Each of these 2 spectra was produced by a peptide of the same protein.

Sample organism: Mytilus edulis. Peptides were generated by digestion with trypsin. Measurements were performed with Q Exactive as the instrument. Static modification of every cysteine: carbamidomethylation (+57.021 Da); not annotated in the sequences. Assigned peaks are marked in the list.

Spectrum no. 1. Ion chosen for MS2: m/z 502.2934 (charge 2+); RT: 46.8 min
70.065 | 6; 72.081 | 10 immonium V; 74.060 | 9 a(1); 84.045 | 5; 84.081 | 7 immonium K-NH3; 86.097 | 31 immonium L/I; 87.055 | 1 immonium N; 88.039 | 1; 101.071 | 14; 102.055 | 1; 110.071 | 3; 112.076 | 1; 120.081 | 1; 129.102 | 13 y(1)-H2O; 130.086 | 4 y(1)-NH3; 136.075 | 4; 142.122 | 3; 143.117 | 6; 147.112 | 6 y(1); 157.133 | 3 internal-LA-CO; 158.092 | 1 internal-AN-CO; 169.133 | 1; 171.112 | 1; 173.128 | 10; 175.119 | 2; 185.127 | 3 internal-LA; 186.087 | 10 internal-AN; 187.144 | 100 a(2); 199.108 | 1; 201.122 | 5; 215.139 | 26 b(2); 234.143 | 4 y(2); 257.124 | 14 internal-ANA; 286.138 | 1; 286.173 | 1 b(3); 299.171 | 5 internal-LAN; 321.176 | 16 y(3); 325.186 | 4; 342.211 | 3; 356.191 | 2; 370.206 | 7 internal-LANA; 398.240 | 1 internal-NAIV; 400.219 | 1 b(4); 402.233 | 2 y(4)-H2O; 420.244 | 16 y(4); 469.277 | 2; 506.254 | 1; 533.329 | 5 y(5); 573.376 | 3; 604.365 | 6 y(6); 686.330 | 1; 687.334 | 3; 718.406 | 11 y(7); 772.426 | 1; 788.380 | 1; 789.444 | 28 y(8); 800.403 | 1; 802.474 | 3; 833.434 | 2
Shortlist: {"TLANAIVSSK": "confident"}

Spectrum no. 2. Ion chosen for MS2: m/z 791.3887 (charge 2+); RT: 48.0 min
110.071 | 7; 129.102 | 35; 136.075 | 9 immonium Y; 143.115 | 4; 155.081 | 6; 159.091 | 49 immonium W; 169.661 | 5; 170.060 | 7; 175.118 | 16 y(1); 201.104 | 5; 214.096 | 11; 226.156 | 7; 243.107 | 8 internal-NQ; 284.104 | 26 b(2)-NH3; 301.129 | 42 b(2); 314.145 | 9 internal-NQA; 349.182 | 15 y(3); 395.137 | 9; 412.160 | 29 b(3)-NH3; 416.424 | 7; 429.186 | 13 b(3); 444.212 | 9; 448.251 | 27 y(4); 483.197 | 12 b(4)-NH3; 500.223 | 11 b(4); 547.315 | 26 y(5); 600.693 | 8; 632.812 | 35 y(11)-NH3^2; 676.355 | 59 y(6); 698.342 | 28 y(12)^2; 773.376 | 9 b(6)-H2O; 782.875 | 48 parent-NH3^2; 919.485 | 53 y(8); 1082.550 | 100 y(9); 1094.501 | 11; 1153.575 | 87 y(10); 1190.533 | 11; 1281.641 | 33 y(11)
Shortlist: {"WNQAYKDEVVSSR": "confident"}

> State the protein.
K07071 (MEDL_22467, A0A8S3RI05).

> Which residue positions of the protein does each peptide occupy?
WNQAYKDEVVSSR (71-83), TLANAIVSSK (89-98).

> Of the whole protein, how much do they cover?
23 of 295 residues; coverage 8%.